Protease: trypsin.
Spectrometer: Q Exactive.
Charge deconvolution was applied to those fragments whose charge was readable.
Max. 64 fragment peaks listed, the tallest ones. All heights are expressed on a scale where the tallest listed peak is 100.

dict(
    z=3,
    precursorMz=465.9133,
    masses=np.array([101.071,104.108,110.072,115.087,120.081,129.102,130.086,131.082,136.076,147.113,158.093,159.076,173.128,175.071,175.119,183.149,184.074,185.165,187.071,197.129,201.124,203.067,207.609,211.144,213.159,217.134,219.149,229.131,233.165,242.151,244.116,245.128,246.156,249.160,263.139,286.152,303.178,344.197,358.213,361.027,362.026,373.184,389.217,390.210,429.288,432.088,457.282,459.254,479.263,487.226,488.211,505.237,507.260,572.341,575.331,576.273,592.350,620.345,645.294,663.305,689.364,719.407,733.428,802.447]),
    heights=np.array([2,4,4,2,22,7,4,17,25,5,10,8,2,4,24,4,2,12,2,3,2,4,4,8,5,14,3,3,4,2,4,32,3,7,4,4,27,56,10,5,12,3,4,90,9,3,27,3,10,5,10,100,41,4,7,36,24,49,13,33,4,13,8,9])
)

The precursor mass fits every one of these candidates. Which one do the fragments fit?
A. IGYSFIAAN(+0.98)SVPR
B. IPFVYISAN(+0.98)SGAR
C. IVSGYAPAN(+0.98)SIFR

B, which is IPFVYISAN(+0.98)SGAR. Matched fragment ions of the b and y series: 1 for A, 12 for B and 2 for C.

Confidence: near certain
Marked peaks: y5 = 505.237; y4 = 390.210; int. PFV = 344.197; b5 = 620.345; int. PFVY = 507.260; y6 = 576.273; y7 = 663.305; int. PF = 245.128; y3 = 303.178; b4 = 457.282; immonium Y = 136.076; y1 = 175.119; a5 = 592.350; immonium F = 120.081; int. SA-CO = 131.082; int. PF-CO = 217.134; y7-H2O = 645.294; y5-NH3 = 488.211; y1-NH3 = 158.093; b3 = 358.213; a4 = 429.288; b7-H2O = 802.447; b6 = 733.428; int. SA = 159.076; b2 = 211.144; y5-H2O = 487.226; int. N(+0.98)S = 203.067; int. N(+0.98)S-CO = 175.071; a2 = 183.149; y3-NH3 = 286.152; y5-H2O++ = 244.116; int. VY = 263.139; y2 = 246.156; y4-NH3 = 373.184; y2-NH3 = 229.131; int. IS-CO = 173.128; int. AN(+0.98) = 187.071; int. IS = 201.124